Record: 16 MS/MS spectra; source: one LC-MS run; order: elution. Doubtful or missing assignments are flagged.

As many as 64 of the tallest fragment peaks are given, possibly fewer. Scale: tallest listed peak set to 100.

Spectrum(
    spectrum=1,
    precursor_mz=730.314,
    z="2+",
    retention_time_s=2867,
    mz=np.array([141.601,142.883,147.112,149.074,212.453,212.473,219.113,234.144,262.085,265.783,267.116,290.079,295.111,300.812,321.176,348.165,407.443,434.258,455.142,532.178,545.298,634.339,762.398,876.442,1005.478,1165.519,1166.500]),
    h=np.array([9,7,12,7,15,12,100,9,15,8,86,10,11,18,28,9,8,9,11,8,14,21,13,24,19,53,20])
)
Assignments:
147.112 → y1
234.144 → y2
262.085 → internal C[Carbamidomethyl]E-CO
267.116 → a2
290.079 → internal C[Carbamidomethyl]E
295.111 → b2
321.176 → y3
434.258 → y4
455.142 → b3
532.178 → internal C[Carbamidomethyl]ENQ
545.298 → y5-H2O
634.339 → y6
762.398 → y7
876.442 → y8
1005.478 → y9
1165.519 → y10
Sequence: YMC[Carbamidomethyl]ENQAT[Formyl]ISSK - fairly confident

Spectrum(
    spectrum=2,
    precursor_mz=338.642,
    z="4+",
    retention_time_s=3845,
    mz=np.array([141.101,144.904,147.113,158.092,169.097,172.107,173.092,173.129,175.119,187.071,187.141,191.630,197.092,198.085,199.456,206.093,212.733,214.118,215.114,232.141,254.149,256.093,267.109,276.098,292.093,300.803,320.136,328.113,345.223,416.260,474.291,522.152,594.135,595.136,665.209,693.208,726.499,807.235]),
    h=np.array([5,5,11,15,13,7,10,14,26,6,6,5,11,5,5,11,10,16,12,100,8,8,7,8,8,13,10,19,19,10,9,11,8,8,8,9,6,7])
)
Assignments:
158.092 → y1-NH3
175.119 → y1
187.071 → internal GE
197.092 → b2-NH3
214.118 → b2
215.114 → y2-NH3
232.141 → y2
345.223 → y3
416.260 → y4
594.135 → b5
665.209 → a6
693.208 → b6
Sequence: VNPDDVGGEALGR with an iron(III) ion in place of three protons (+52.911 Da) (unlocalised) - fairly confident

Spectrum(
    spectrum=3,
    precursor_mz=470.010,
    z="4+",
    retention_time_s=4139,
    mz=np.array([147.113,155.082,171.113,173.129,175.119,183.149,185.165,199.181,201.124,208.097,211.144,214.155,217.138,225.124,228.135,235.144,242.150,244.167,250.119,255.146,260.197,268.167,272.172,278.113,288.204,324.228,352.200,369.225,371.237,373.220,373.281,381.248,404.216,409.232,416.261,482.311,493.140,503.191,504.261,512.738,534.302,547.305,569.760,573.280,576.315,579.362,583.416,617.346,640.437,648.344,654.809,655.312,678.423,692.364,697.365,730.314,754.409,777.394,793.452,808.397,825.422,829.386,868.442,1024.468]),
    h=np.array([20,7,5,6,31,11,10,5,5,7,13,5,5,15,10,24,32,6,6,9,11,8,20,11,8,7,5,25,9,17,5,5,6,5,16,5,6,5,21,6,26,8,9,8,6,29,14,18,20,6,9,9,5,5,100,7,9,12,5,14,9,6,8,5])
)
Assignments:
147.113 → y1
260.197 → y2
373.281 → y3
512.738 → b9++
569.760 → b10++
583.416 → y5
640.437 → y6
1024.468 → b9
Sequence: IKHNEETGDNVGPLIIK - fairly confident

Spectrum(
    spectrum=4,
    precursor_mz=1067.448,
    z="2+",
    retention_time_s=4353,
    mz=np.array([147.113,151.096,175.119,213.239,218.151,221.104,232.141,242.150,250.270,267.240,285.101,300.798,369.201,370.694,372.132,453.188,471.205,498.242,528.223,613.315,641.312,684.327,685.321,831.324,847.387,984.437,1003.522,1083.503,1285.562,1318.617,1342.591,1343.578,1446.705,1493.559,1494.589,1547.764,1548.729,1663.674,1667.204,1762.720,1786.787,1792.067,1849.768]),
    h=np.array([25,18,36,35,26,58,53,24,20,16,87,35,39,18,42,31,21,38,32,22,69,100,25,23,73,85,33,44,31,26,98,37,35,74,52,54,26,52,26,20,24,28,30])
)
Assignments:
175.119 → y1
221.104 → b2-CH4SO
232.141 → y2
285.101 → b2
369.201 → y3
372.132 → b3
453.188 → b4-H2O
471.205 → b4
498.242 → y4
528.223 → b5
613.315 → a6
641.312 → b6
684.327 → y5
831.324 → b8-H2O
847.387 → y6
984.437 → y7
1083.503 → y8
1285.562 → y10
1342.591 → y11
1493.559 → y12
1663.674 → y14
1849.768 → y16
Sequence: M[Oxidation]HSVGIC[Trioxidation]GSDVHYWEHGR - fairly confident

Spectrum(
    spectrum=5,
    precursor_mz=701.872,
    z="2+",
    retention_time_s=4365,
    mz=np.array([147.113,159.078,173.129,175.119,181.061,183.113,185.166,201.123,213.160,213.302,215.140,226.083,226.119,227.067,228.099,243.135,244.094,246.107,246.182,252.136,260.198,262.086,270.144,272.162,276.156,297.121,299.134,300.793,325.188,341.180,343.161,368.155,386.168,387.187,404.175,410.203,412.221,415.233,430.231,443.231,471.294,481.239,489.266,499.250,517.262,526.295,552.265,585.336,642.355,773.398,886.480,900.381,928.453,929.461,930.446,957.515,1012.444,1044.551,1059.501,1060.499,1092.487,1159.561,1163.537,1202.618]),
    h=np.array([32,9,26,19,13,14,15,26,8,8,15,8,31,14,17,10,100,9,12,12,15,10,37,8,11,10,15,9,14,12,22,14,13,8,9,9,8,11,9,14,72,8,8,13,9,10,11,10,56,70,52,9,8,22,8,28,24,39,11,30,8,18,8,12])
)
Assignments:
147.113 → y1
159.078 → internal SA
173.129 → a2
183.113 → b2-H2O
201.123 → b2
226.119 → internal PQ
228.099 → internal SSA-H2O
246.107 → internal SSA
246.182 → y2
270.144 → b3-H2O
272.162 → internal SAI
325.188 → internal PQV
341.180 → b4-H2O
471.294 → y4
489.266 → a6
499.250 → b6-H2O
517.262 → b6
585.336 → y5
642.355 → y6
773.398 → y7
886.480 → y8
957.515 → y9
1044.551 → y10
1202.618 → y12
Sequence: LSSASAIMGNPQVK - confident

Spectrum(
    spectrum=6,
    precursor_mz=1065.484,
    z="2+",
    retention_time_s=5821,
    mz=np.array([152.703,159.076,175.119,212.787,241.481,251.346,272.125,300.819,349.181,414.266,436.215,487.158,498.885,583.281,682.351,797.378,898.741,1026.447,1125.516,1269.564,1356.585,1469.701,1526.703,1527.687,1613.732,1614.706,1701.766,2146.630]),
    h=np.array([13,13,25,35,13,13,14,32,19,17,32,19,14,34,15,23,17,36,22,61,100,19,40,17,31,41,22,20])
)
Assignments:
159.076 → internal GT
175.119 → y1
272.125 → b3
349.181 → y3
436.215 → y4
583.281 → y5
682.351 → y6
797.378 → y7
1026.447 → y9
1125.516 → y10
1269.564 → y12
1356.585 → y13
1469.701 → y14
1526.703 → y15
1613.732 → y16
Sequence: N[Deamidated]GVGTSSGLSGSVNDDVFSSSR - fairly confident

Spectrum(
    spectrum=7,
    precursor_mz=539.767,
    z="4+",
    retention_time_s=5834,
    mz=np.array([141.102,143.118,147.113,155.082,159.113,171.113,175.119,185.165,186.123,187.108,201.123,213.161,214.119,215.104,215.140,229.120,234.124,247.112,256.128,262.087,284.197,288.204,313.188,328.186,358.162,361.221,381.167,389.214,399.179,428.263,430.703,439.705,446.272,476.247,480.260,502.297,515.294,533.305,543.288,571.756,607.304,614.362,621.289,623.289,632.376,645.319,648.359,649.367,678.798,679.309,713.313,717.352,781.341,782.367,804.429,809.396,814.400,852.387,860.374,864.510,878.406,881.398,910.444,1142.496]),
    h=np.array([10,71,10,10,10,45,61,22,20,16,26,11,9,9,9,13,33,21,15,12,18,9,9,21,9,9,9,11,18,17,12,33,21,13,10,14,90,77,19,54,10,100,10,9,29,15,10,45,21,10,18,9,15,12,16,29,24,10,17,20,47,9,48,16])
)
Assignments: nothing assigned
Sequence: not identified

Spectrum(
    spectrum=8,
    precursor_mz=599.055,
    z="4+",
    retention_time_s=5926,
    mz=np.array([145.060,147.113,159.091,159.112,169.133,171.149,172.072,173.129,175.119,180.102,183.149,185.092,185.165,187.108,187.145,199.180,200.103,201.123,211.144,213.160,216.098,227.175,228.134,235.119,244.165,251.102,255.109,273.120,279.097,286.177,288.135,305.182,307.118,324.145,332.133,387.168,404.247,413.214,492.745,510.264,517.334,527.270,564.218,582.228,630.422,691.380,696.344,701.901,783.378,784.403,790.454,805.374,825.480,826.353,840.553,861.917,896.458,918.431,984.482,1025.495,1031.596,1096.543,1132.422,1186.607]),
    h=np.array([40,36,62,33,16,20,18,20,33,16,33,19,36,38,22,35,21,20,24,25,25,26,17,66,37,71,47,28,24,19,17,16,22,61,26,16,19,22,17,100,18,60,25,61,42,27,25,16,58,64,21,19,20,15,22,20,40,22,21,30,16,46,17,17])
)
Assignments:
172.072 → b2
175.119 → y1
255.109 → b3-H2O
273.120 → b3
527.270 → y5
784.403 → y8
805.374 → y16++
861.917 → y17++
1186.607 → y12
Sequence: NGTISVVLGGDH[Carbamidomethyl]SMAIGSISGHAR - doubtful

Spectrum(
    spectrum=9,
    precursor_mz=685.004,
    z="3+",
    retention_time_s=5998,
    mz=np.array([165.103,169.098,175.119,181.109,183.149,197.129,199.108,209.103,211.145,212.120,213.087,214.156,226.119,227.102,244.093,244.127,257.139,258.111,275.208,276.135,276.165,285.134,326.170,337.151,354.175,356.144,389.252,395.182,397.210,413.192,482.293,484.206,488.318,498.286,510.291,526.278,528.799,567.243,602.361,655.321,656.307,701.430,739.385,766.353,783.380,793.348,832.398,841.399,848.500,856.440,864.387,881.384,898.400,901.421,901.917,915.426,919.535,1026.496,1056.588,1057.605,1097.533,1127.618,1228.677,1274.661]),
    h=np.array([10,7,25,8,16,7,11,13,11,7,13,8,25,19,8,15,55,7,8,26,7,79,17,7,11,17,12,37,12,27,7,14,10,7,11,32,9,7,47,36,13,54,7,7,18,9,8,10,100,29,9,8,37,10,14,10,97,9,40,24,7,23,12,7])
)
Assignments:
175.119 → y1
739.385 → y6
1026.496 → parent++
1274.661 → y10
Sequence: NPSTSQYFFQLQEHAVR with an M+1 precursor - leaning or N[Deamidated]PSTSQYFFQLQEHAVR - doubtful
A deamidated peptide is hard to tell from a heavier isotope of the unmodified one.

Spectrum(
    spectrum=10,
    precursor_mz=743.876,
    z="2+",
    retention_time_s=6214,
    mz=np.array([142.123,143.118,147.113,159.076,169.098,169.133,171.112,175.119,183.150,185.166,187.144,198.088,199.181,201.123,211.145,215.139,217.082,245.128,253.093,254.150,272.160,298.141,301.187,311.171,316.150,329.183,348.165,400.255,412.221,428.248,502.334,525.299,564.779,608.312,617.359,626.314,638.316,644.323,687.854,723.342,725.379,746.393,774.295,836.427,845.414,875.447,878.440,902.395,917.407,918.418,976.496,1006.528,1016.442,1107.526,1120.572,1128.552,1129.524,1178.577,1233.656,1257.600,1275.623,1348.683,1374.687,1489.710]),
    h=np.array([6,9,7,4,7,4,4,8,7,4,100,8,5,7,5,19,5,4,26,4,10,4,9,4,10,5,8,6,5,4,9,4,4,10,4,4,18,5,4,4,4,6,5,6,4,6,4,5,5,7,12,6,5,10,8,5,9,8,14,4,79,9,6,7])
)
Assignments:
175.119 → y1
253.093 → b2
348.165 → b3-H2O
608.312 → y5
723.342 → y6
836.427 → y7
878.440 → b8
1006.528 → y9
1120.572 → y10
1233.656 → y11
1348.683 → y12
Sequence: HDLNGLIDQAFSR with an M+1 precursor - confident

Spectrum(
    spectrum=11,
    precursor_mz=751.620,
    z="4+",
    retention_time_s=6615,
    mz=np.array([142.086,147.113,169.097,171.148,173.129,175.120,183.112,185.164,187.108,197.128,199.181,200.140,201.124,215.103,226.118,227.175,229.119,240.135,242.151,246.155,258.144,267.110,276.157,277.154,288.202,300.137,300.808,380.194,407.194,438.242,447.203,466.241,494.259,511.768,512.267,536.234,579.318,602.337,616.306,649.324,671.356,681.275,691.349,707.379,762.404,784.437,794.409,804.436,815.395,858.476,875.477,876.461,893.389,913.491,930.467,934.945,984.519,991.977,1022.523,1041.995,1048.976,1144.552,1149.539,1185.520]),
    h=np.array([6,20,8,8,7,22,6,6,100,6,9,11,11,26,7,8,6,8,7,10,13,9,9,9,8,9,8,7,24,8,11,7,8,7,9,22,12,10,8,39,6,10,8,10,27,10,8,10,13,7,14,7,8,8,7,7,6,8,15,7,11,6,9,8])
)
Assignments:
147.113 → y1
183.112 → b2-NH3
200.140 → b2
258.144 → y2-H2O
276.157 → y2
466.241 → b4
511.768 → b9++
512.267 → b9++ isotope
579.318 → b5
707.379 → b6
794.409 → b7
934.945 → y16++
1022.523 → b9
1048.976 → y18++
Sequence: AKEHLQSLDINCARDVTDCLLIEM[Oxidation]EK - fairly confident

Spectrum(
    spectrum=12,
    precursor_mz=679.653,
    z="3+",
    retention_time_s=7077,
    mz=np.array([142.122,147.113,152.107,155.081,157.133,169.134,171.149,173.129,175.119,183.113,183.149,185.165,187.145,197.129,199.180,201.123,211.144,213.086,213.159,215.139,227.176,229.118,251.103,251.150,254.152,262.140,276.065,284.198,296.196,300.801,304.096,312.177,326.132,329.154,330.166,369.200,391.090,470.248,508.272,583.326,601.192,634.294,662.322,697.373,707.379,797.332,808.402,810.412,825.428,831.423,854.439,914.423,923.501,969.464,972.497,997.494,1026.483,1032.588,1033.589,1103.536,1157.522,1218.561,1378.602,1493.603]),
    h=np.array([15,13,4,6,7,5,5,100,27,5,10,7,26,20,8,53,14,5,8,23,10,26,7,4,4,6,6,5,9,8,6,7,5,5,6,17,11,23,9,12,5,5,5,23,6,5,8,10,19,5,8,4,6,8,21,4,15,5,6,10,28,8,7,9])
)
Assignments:
175.119 → y1
187.145 → a2
197.129 → b2-H2O
215.139 → b2
296.196 → b3-H2O
312.177 → y2
330.166 → internal TVE
369.200 → y3
391.090 → internal DC[Carbamidomethyl]D
470.248 → y4
583.326 → y5
697.373 → y6
808.402 → y7-NH3
825.428 → y7
972.497 → y8
1103.536 → y9
1218.561 → y10
1378.602 → y11
1493.603 → y12
Sequence: LTVEVDC[Carbamidomethyl]DMFQNLTGHR with an M+2 precursor - confident

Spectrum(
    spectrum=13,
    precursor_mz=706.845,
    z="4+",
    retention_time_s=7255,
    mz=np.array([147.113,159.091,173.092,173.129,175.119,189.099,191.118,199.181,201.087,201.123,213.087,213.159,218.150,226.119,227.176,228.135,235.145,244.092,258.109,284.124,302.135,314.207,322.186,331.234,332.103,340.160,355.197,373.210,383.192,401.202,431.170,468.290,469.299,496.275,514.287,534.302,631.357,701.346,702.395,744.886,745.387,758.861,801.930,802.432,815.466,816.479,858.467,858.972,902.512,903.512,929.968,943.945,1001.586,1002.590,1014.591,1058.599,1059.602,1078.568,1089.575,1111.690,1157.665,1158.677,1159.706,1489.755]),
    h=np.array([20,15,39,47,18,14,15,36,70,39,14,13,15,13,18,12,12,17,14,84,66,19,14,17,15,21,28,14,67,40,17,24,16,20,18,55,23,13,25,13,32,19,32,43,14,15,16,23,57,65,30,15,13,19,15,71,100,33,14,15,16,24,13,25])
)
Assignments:
175.119 → y1
191.118 → a2
534.302 → y4
701.346 → y12++
758.861 → y13++
943.945 → y17++
1078.568 → y9
Sequence: FAN[Deamidated]QILSYGAELDADHPGFKDPVYR - tentative or FANQ[Deamidated]ILSYGAELDADHPGFKDPVYR - doubtful
These differ only in where the modification sits.

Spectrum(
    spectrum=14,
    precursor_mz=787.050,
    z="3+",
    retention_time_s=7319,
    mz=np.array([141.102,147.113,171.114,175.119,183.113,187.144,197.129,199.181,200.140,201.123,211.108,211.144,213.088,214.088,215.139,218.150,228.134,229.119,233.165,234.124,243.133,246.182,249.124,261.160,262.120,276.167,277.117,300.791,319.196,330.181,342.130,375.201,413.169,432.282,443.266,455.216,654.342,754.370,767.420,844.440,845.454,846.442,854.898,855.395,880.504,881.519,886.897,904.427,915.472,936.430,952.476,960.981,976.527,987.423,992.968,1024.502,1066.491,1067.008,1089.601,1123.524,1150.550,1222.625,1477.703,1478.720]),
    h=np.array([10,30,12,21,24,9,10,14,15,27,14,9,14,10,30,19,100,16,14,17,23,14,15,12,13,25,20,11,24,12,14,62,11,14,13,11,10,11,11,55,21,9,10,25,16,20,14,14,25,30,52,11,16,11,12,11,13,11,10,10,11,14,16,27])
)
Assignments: nothing assigned
Sequence: unidentified

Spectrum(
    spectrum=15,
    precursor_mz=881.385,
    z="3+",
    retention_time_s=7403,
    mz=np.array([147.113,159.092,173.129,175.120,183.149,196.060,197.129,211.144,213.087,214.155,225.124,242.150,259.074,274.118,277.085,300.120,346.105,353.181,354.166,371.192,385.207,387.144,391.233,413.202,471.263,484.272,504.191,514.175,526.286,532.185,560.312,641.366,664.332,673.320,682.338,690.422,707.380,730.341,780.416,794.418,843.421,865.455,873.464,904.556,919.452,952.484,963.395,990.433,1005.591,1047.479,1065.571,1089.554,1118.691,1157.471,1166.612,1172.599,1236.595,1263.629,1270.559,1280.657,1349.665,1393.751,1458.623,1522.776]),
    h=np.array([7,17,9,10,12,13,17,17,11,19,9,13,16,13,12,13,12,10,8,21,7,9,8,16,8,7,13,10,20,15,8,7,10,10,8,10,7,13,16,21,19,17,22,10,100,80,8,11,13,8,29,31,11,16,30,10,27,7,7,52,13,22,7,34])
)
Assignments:
159.092 → imm. W
213.087 → b2-CH4SO
259.074 → b2-H2O
277.085 → b2
300.120 → b3-CH4SO
346.105 → b3-H2O
387.144 → y3
532.185 → b4-H2O
963.395 → y8
990.433 → y18++
1157.471 → y10
1270.559 → y11
1458.623 → y13
Sequence: EM[Oxidation]SWIADTYASTIGHYDINAHAC[Carbamidomethyl] - fairly confident

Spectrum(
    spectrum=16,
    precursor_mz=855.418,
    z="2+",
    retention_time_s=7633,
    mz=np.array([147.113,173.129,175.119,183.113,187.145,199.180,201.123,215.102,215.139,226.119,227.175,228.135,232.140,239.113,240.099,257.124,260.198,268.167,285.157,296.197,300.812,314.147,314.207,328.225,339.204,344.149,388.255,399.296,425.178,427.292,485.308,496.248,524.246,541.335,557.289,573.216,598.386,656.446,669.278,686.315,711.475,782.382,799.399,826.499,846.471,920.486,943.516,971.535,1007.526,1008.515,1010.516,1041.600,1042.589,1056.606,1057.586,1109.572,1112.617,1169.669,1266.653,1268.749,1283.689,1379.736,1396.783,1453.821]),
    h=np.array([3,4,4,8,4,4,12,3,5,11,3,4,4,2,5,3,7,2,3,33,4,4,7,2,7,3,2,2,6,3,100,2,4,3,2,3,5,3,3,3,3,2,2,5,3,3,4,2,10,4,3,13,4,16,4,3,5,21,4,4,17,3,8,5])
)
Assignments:
175.119 → y1
215.102 → b2
232.140 → y2
344.149 → b3
920.486 → y8
943.516 → y9-CH4SO
1007.526 → y9
1056.606 → y10-CH4SO
Sequence: VDEMNISTVDM[Oxidation]ILGR with an M+1 precursor - tentative

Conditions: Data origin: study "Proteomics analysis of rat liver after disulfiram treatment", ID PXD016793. The sample was prepared from Rattus norvegicus. The sample: strain: Sprague-Dawley; material: liver; treatment: disulfiram; dose: 100 mg/kg body weight; medium: standard diet; time: 12 weeks. Protein cleavage by trypsin. Instrument and fragmentation method: Q Exactive, HCD.